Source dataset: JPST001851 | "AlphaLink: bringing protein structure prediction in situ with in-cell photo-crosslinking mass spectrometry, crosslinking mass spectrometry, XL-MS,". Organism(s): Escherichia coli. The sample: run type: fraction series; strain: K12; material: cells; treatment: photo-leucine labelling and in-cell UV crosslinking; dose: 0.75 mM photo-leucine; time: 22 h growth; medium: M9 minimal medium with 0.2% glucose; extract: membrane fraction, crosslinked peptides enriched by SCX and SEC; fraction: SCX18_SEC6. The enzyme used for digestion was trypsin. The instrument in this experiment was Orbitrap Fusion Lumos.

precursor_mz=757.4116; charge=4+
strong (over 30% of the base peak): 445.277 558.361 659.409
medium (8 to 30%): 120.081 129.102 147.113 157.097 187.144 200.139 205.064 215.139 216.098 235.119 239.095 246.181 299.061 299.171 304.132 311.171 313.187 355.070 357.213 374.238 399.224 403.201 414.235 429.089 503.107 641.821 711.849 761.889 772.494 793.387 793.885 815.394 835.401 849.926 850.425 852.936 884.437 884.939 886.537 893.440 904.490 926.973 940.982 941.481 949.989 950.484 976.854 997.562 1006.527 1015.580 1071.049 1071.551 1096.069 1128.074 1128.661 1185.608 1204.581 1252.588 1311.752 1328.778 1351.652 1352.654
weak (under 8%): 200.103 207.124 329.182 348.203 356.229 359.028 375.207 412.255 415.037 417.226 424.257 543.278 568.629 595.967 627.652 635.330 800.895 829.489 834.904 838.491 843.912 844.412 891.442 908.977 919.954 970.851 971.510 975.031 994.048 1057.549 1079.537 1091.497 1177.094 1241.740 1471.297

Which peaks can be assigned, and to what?
y1 +K (147.11), y2 +V (246.18), y3 +Q (374.24), y4 +A (445.28), y5 +L (558.36), y6 +T (659.41), y7 +L (772.49), y8 +N (886.54), y9 +E (1015.58), y10 +I (1128.66), y11 +I (1241.74), y12 +S (1328.78), y15^2+ +PHL (838.49), b2 +VG (157.10), b3 +M[Oxidation] (304.13), b4 +V (403.20), b7 +FQH (815.39), b9 +FE (1091.50), b10 +L (1204.58), b11 +F (1351.65), b13^2+ +PH (793.39), b14^2+ +L (849.93), b15^2+ +S (893.44), b15^3+ (595.97), b16^2+ +I (949.99), b17^2+ +I (1006.53), b18^2+ +E (1071.05), b19^2+ +N (1128.07), y3-H2O (356.23), y3-NH3 (357.21), y9-H2O (997.56), y12-NH3 (1311.75), y15-H2O^2+ (829.49), b15-H2O^2+ (884.44), b16-H2O^2+ (940.98), a2 (129.10), a4 (375.21), int LT-CO (187.14), int AQ (200.10), int GM[Oxidation] (205.06), int PH-CO (207.12), int LT (215.14), int PH (235.12), int AQV (299.17), int NLT-H2O (311.17), int LAQ (313.19), int NLT (329.18), int PHL (348.20), int LAQV (412.26), int TLAQ (414.24), immonium F (120.08), b13^2+ isotope (793.89), b14^2+ isotope (850.43), b15-H2O^2+ isotope (884.94), b16-H2O^2+ isotope (941.48), b16^2+ isotope (950.48), b18^2+ isotope (1071.55), b11 isotope (1352.65)

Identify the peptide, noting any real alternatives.
VGM[Oxidation]VFQHFELFPHLSIIENLTLAQVK (99%)

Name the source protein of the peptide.
Glutamate/aspartate import ATP-binding protein GltL (gltL, P0AAG4), residues 79 to 104.